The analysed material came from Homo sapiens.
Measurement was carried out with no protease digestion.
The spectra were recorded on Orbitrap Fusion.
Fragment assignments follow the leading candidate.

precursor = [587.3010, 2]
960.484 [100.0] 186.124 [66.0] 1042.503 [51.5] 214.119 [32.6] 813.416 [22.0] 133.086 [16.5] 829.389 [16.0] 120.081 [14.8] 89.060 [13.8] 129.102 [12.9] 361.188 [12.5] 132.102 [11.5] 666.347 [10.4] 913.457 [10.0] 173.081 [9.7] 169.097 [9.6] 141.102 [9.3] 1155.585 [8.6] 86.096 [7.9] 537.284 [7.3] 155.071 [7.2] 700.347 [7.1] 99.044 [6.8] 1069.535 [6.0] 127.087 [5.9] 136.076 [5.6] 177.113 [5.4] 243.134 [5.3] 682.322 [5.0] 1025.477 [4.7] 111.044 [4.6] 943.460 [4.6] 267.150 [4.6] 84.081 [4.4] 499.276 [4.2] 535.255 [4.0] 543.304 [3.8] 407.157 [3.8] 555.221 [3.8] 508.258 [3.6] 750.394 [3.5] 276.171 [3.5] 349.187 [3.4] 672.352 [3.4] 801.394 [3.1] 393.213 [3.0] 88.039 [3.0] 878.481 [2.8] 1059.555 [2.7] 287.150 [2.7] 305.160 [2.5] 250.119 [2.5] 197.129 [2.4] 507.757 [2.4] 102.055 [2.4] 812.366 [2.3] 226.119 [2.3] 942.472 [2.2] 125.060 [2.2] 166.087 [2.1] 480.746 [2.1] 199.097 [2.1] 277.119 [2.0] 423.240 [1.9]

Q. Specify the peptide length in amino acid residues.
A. Number of residues: 9.

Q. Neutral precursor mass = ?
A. Computed: 1172.587 Da. Method: (m/z − 1.00728) × 2.

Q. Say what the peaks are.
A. y1 +I (132.102) | y5 (666.347) | y6 +F (813.416) | y7 +F (960.484) | y7^2 (480.746) | y8 +V (1059.555) | b2 +NV (214.119) | b3 +F (361.188) | b4 +F (508.258) | b6 +KN (750.394) | b7 +Y (913.457) | b8 +E (1042.503) | y2-18 (243.134) | y7-18 (942.472) | y7-17 (943.460) | b8-17 (1025.477) | a2 (186.124) | internal-FK (276.171) | internal-NYE (407.157) | internal-FFK (423.240) | internal-KNYE (535.255) | internal-FFKN (537.284) | K-17 immonium (84.081) | L/I immonium (86.096) | E immonium (102.055) | F immonium (120.081) | Y immonium (136.076)

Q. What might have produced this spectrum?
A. NVFFKNYEI - 0.99

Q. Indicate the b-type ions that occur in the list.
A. b2, b3, b4, b6, b7 and b8.

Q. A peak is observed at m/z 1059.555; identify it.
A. The signal at m/z 1059.555 corresponds to y8, namely the last 8 residues (VFFKNYEI), charge 1+.